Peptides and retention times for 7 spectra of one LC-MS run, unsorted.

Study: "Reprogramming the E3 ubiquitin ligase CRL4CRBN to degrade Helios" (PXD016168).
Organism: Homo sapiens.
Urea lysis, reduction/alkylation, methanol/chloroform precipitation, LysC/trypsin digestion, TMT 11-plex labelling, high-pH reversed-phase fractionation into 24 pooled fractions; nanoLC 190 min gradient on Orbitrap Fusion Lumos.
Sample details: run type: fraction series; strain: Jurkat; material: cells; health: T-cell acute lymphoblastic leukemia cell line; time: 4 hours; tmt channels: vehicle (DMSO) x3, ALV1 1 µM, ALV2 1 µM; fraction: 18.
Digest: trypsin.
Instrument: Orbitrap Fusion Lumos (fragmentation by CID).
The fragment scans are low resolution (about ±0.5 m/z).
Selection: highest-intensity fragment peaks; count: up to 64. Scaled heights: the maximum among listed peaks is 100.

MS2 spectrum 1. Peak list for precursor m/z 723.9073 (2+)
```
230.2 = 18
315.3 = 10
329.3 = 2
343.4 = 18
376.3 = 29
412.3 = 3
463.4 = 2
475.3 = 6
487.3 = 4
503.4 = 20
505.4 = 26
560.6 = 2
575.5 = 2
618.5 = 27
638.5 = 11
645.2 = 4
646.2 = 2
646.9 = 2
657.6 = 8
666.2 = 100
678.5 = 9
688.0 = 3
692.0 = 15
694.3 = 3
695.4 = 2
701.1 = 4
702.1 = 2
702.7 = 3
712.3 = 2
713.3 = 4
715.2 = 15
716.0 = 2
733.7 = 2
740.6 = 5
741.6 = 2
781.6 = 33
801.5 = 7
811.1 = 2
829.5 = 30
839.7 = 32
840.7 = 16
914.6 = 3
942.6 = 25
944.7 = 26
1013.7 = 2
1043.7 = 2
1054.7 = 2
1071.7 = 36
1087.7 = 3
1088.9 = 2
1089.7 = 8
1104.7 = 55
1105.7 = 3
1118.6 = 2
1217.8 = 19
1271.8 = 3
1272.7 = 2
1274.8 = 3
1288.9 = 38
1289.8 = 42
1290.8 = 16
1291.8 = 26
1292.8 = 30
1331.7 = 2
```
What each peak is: 376.3 y_1, 505.4 y_2, 618.5 y_3, 781.6 y_4, 944.7 y_5, 1104.7 y_6, 343.4 b_1, 503.4 b_2, 829.5 b_4, 942.6 b_5, 1071.7 b_6, 487.3 y_2-18, 1087.7 y_6-17, 315.3 a_1, 475.3 a_2, 638.5 a_3, 801.5 a_4, 914.6 a_5, 1043.7 a_6, 715.2 precursor-18^2, 1088.9 y_6-17 M+1, 1105.7 y_6 M+1
Matches:
* [TMT6plex]-LC[Carbamidomethyl]YYIEK[TMT6plex] (0.99)
Eluted at 114.8 min

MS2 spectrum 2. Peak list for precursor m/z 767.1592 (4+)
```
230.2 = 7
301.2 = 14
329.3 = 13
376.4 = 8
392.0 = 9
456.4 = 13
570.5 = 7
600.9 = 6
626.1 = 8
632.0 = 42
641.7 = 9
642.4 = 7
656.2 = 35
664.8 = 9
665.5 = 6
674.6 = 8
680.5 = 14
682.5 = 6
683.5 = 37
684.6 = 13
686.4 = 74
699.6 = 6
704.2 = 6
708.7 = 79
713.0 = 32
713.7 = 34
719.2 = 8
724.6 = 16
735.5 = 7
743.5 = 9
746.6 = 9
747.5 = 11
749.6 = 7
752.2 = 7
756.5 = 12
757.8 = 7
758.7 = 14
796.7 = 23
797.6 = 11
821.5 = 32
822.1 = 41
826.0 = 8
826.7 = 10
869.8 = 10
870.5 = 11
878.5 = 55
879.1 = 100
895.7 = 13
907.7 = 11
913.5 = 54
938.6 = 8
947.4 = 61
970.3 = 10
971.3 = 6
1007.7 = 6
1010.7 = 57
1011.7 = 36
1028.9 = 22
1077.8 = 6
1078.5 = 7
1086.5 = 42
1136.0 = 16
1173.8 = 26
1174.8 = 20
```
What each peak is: 376.4 y_1, 392.0 y_4^2, 456.4 y_5^2, 600.9 y_7^2, 708.7 y_9^2, 821.5 y_11^2, 878.5 y_12^2, 947.4 y_13^2, 632.0 y_13^3, 1028.9 y_14^2, 686.4 y_14^3, 1086.5 y_15^2, 724.6 y_15^3, 1136.0 y_16^2, 757.8 y_16^3, 913.5 y_21^3, 329.3 b_1, 570.5 b_4, 683.5 b_5, 796.7 b_6, 895.7 b_7, 1010.7 b_8, 1173.8 b_9, 656.2 b_10^2, 713.0 b_11^2, 826.0 b_13^2, 1078.5 b_17^2, 301.2 a_1, 869.8 b_14^2 or y_12-18^2, 684.6 b_5 M+1, 797.6 b_6 M+1, 1011.7 b_8 M+1, 1174.8 b_9 M+1
Matches:
* [TMT6plex]-VPSGLIVDYHNLLSQC[Carbamidomethyl]EESYRK[TMT6plex] (0.99)
Eluted at 173.7 min

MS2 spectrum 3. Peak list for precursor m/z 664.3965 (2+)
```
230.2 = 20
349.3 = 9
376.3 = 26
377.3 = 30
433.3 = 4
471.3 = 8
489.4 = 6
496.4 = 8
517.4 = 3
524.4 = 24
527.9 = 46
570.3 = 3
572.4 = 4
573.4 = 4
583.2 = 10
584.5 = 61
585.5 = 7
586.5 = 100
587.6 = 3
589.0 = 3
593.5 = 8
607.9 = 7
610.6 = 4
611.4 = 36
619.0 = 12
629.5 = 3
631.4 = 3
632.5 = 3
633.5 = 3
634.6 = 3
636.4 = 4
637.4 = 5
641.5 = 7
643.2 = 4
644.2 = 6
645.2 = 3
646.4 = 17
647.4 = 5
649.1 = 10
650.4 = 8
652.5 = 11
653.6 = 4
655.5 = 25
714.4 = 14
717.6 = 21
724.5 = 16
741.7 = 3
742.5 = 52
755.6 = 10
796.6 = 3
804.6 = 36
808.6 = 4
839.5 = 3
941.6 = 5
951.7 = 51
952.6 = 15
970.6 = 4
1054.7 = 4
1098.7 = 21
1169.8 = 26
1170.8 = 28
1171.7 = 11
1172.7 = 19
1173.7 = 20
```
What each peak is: 376.3 y_1, 489.4 y_2, 586.5 y_3, 717.6 y_4, 804.6 y_5, 951.7 y_6, 377.3 b_1, 524.4 b_2, 611.4 b_3, 742.5 b_4, 839.5 b_5, 952.6 b_6, 593.5 b_3-18, 724.5 b_4-18, 349.3 a_1, 496.4 a_2, 655.5 precursor-18^2, 587.6 y_3 M+1
Matches:
* [TMT6plex]-FFSMPLK[TMT6plex] (0.99)
Eluted at 177.1 min

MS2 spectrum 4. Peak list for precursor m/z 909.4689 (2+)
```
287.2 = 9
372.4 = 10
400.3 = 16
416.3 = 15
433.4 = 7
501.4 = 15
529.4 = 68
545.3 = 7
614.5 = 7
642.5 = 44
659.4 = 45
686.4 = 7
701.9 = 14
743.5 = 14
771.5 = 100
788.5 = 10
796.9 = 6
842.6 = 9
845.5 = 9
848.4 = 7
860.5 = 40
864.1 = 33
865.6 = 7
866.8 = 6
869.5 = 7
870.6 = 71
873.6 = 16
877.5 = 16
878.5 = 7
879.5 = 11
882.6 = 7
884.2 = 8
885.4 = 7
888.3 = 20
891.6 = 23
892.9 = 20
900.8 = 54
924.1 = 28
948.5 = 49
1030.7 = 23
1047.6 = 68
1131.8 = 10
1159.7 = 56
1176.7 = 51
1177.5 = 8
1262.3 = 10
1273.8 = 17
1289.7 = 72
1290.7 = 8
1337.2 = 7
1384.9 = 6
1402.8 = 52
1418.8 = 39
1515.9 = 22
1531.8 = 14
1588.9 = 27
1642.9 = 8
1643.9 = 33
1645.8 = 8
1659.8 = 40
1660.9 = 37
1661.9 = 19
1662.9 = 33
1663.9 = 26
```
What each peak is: 416.3 y_3, 545.3 y_4, 659.4 y_5, 788.5 y_6, 948.5 y_7, 1047.6 y_8, 1176.7 y_9, 1289.7 y_10, 1418.8 y_11, 1531.8 y_12, 287.2 b_1, 400.3 b_2, 529.4 b_3, 642.5 b_4, 771.5 b_5, 870.6 b_6, 1030.7 b_7, 1159.7 b_8, 1273.8 b_9, 1402.8 b_10, 1515.9 b_11, 1643.9 b_12, 1384.9 b_10-18, 372.4 a_2, 501.4 a_3, 614.5 a_4, 743.5 a_5, 842.6 a_6, 900.8 precursor-18^2, 1177.5 y_9 M+1, 1290.7 y_10 M+1
Matches:
* [TMT6plex]-GLELEVC[Carbamidomethyl]ENELQR (0.99)
Eluted at 104.2 min

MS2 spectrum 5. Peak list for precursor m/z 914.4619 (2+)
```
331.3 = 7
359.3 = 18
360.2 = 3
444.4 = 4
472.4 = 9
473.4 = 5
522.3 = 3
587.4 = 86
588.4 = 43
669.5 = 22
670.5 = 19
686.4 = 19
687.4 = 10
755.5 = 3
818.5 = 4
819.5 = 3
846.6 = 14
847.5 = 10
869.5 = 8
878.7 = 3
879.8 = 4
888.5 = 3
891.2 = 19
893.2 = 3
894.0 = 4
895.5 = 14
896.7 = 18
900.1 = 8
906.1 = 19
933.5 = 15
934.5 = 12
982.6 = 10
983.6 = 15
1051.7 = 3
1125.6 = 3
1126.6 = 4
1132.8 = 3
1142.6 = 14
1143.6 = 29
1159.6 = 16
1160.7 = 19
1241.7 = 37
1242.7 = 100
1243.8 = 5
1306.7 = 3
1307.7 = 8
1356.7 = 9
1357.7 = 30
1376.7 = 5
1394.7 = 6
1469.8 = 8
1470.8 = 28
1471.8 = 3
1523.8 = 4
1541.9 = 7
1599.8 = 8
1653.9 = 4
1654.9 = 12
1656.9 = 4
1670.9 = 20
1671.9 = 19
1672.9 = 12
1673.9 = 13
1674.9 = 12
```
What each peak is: 522.3 y_4, 669.5 y_5, 895.5 y_7, 982.6 y_8, 1142.6 y_9, 1241.7 y_10, 1356.7 y_11, 1469.8 y_12, 359.3 b_1, 472.4 b_2, 587.4 b_3, 686.4 b_4, 846.6 b_5, 933.5 b_6, 1159.6 b_8, 1306.7 b_9, 1653.9 b_12, 1125.6 y_9-17, 331.3 a_1, 444.4 a_2, 818.5 a_5, 360.2 b_1 M+1, 588.4 b_3 M+1, 687.4 b_4 M+1
Matches:
* [TMT6plex]-ELDVC[Carbamidomethyl]SPEFSFLR (0.99)
Eluted at 182.8 min

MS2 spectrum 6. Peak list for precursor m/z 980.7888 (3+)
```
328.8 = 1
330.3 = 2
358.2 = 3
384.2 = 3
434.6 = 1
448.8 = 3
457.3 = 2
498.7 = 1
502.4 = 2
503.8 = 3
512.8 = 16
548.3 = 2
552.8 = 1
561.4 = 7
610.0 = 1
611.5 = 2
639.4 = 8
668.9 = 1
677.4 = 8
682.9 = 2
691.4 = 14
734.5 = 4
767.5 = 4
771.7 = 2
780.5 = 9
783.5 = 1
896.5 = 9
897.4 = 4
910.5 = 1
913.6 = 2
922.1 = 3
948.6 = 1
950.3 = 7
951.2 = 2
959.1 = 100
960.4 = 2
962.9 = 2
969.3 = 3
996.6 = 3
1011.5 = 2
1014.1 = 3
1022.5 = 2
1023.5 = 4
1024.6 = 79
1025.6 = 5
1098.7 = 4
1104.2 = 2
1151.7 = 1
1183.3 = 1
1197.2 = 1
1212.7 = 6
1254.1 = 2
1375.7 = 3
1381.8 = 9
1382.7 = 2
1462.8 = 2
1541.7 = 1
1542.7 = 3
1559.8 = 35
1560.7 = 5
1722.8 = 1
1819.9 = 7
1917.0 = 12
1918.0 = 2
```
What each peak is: 734.5 y_6, 1011.5 y_8, 1098.7 y_9, 1212.7 y_10, 1375.7 y_11, 1462.8 y_12, 1559.8 y_13, 780.5 y_13^2, 1722.8 y_14, 1819.9 y_15, 1917.0 y_16, 959.1 y_16^2, 1023.5 y_17^2, 502.4 b_4, 639.4 b_5, 767.5 b_6, 384.2 b_6^2, 896.5 b_7, 448.8 b_7^2, 1024.6 b_8, 512.8 b_8^2, 561.4 b_9^2, 1381.8 b_11, 691.4 b_11^2, 922.1 b_15^2, 1104.2 b_18^2, 1542.7 y_13-17, 611.5 a_5, 996.6 a_8, 1025.6 b_8 M+1, 1382.7 b_11 M+1, 1560.7 y_13 M+1, 1918.0 y_16 M+1
Matches:
* [TMT6plex]-AGGSHQEQPPYPSYNSNYWNSTAR (0.99)
Eluted at 67.9 min

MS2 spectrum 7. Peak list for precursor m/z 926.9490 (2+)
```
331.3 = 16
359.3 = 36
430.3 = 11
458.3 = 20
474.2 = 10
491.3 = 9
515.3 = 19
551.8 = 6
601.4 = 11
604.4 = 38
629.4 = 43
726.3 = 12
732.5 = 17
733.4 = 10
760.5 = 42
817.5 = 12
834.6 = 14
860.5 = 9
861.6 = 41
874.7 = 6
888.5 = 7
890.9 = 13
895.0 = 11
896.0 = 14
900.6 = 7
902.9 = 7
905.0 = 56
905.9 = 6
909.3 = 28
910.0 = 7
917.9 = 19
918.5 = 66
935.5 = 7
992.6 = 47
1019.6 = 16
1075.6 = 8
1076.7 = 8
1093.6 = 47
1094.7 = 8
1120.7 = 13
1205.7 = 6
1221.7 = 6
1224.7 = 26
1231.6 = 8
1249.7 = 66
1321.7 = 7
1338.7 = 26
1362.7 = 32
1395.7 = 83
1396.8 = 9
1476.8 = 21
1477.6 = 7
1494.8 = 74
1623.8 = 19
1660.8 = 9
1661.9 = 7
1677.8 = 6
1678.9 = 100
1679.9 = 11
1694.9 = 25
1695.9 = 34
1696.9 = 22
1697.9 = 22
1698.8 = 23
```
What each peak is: 491.3 y_4, 604.4 y_5, 733.4 y_6, 834.6 y_7, 935.5 y_8, 992.6 y_9, 1093.6 y_10, 1224.7 y_11, 1338.7 y_12, 1395.7 y_13, 1494.8 y_14, 359.3 b_1, 458.3 b_2, 515.3 b_3, 629.4 b_4, 760.5 b_5, 861.6 b_6, 1019.6 b_8, 1120.7 b_9, 1249.7 b_10, 1362.7 b_11, 1476.8 b_12, 1678.9 b_14, 474.2 y_4-17, 817.5 y_7-17, 1075.6 y_10-18, 1076.7 y_10-17, 1321.7 y_12-17, 900.6 b_7-18, 1231.6 b_10-18, 1660.8 b_14-18, 331.3 a_1, 430.3 a_2, 601.4 a_4, 732.5 a_5, 1221.7 a_10, 917.9 precursor-18^2, 1094.7 y_10 M+1, 1396.8 y_13 M+1, 1679.9 b_14 M+1
Matches:
* [TMT6plex]-EVGNMTGTTEINSDR (0.99)
Eluted at 42.1 min